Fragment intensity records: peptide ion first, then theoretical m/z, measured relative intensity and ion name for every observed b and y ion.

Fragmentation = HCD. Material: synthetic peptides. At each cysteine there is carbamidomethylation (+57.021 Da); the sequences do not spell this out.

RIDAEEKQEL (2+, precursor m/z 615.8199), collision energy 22
261.145	8	y2
385.219	9	b3
389.203	14	y3
485.751	28	b8++
517.298	8	y4
550.273	100	b9++
585.299	15	b5
646.341	10	y5
714.342	19	b6
842.437	40	b7
846.420	9	y7
970.495	17	b8

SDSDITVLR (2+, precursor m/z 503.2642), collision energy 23
175.119	9	y1
203.066	69	b2
288.203	14	y2
290.098	12	b3
301.205	3	y5++
387.271	19	y3
402.235	9	y7++
405.125	32	b4
459.748	2	y8++
488.319	100	y4
518.209	16	b5
601.403	33	y5
619.257	3	b6
716.430	21	y6
803.462	61	y7
918.489	3	y8

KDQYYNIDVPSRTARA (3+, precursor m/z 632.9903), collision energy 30
244.129	6	b2
372.188	3	b3
379.717	4	y7++
429.251	100	y8++
486.765	3	y9++
535.251	2	b4
543.307	3	y10++
600.328	10	y11++
681.860	18	y12++
698.314	2	b5
763.392	15	y13++
827.421	17	y14++
857.495	2	y8
884.934	29	y15++
1040.468	11	b8

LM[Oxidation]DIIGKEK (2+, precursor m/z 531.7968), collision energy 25
147.113	11	y1
261.127	37	b2
276.155	9	y2
376.154	30	b3
401.737	2	y7++
404.250	3	y3
458.744	1	b8++
461.272	34	y4
475.255	60	y8++
489.238	24	b4
574.356	39	y5
602.322	7	b5
659.343	3	b6
687.440	18	y6
787.438	3	b7
802.467	100	y7
916.481	8	b8
949.502	11	y8

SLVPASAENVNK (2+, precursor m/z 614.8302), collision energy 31
147.113	16	y1
201.123	78	b2
261.156	6	y2
300.192	14	b3
465.238	100	y9++
474.267	6	y4
514.772	12	y10++
603.310	5	y5
674.347	5	y6
761.379	24	y7
832.416	16	y8
929.469	96	y9
1028.537	3	y10

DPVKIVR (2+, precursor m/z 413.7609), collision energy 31
175.119	13	y1
213.087	17	b2
258.187	5	y4++
274.187	8	y2
312.155	4	b3
356.247	91	y6++
387.271	34	y3
515.366	100	y4
614.435	51	y5
711.488	6	y6

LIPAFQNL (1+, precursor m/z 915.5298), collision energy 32
132.102	3	y1
227.175	8	b2
246.145	12	y2
374.203	12	y3
395.265	2	b4
521.272	9	y4
542.334	3	b5
670.392	4	b6
689.362	100	y6

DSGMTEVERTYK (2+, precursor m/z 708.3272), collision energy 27
147.113	25	y1
260.088	36	b3
310.176	17	y2
492.176	18	b5
513.267	28	y8++
567.325	30	y4
578.787	21	y9++
607.298	37	y10++
650.814	100	y11++
795.436	32	y6
924.479	24	y7
1025.526	63	y8
1106.478	21	b10
1156.567	16	y9